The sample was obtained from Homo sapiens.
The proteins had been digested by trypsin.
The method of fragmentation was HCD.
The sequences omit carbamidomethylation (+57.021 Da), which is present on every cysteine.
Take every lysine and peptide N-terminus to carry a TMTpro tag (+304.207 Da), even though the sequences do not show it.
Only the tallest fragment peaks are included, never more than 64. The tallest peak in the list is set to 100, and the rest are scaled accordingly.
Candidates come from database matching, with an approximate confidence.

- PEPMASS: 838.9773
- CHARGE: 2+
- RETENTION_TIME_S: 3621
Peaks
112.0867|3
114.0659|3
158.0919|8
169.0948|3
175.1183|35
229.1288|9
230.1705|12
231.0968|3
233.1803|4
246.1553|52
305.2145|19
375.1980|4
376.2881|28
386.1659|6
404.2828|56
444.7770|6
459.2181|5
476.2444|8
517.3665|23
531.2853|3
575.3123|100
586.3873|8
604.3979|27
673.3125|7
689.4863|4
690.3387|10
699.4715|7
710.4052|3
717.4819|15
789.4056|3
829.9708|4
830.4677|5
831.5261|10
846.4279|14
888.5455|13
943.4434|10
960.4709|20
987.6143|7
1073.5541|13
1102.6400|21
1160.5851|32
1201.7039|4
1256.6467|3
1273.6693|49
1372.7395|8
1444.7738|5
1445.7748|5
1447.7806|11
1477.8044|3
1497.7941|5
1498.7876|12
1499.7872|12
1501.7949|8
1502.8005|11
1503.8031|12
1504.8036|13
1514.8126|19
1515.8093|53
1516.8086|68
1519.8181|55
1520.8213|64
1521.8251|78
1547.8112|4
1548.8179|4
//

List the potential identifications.
VLSINGVDVTEAR, 0.99

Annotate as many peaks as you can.
175.1183	y1
246.1553	y2
375.1980	y3
476.2444	y4
575.3123	y5
690.3387	y6
789.4056	y7
846.4279	y8
960.4709	y9
1073.5541	y10
1160.5851	y11
1273.6693	y12
404.2828	b1
517.3665	b2
604.3979	b3
717.4819	b4
831.5261	b5
888.5455	b6
987.6143	b7
1102.6400	b8
1201.7039	b9
158.0919	y1-NH3
229.1288	y2-NH3
459.2181	y4-NH3
673.3125	y6-NH3
943.4434	y9-NH3
1256.6467	y12-NH3
586.3873	b3-H2O
699.4715	b4-H2O
376.2881	a1
689.4863	a4
829.9708	p-H2O^2
830.4677	p-NH3^2
231.0968	internal TE
386.1659	internal NGVD
112.0867	immonium R-NH3
305.2145	tag ion

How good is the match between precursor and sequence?
The deviation from the calculated m/z of 838.9787 is -1.7 ppm.

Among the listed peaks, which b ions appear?
b1, b2, b3, b4, b5, b6, b7, b8 and b9.